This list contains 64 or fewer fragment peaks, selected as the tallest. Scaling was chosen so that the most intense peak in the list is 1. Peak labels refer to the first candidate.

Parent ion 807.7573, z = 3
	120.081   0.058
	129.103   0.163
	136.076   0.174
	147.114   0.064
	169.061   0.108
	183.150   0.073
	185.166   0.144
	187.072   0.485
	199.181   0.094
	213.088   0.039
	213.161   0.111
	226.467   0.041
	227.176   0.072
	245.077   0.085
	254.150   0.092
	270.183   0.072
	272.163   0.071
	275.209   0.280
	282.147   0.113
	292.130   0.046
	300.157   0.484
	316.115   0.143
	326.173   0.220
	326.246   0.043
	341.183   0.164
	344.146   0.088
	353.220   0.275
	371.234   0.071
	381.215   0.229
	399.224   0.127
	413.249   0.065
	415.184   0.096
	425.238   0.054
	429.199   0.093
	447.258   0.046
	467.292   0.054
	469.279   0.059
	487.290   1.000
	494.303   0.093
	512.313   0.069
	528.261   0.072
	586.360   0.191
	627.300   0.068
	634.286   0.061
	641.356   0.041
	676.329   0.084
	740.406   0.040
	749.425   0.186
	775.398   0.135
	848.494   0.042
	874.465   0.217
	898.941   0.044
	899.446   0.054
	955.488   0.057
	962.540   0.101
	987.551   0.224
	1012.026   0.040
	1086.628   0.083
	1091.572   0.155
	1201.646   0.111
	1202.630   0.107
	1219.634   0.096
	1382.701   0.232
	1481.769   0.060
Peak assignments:
* 147.114 = y1
* 275.209 = y2
* 487.290 = y4
* 586.360 = y5
* 749.425 = y6
* 848.494 = y7
* 962.540 = y8
* 1091.572 = y9
* 1219.634 = y10
* 1382.701 = y11
* 1481.769 = y12
* 898.941 = y15^2
* 955.488 = y16^2
* 1012.026 = y17^2
* 187.072 = b2
* 300.157 = b3
* 399.224 = b4
* 512.313 = b5
* 1202.630 = b11
* 129.103 = y1-H2O
* 469.279 = y4-H2O
* 169.061 = b2-H2O
* 282.147 = b3-H2O
* 381.215 = b4-H2O
* 494.303 = b5-H2O
* 272.163 = a3
* 185.166 = internal LV-CO
* 199.181 = internal LL-CO
* 213.088 = internal PD
* 213.161 = internal LV
* 227.176 = internal LL
* 245.077 = internal DE
* 270.183 = internal GLV
* 292.130 = internal YQ
* 316.115 = internal ADE
* 326.246 = internal LVL
* 341.183 = internal PDK
* 344.146 = internal DEV
* 415.184 = internal ADEV
* 429.199 = internal LADE
* 136.076 = Imm-Y
* 899.446 = y15^2 13C
Candidate: EGLVLLADEVYQENVYVPDKK, 0.99
Mods: none | Formula: C110H173N25O36 | Mass error: +1.1 ppm | Share of listed intensity explained: 74% | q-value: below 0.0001
Probably co-isolated: DSPLDVIVVNDSGGVK, charge 2, m/z 807.42; its peaks: y5 447.258, b6 627.300, y7 676.329, y8 775.398, y9 874.465, y10 987.551, y12 1201.646

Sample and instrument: Digestion of the proteins employed trypsin. Ions fragmented via HCD.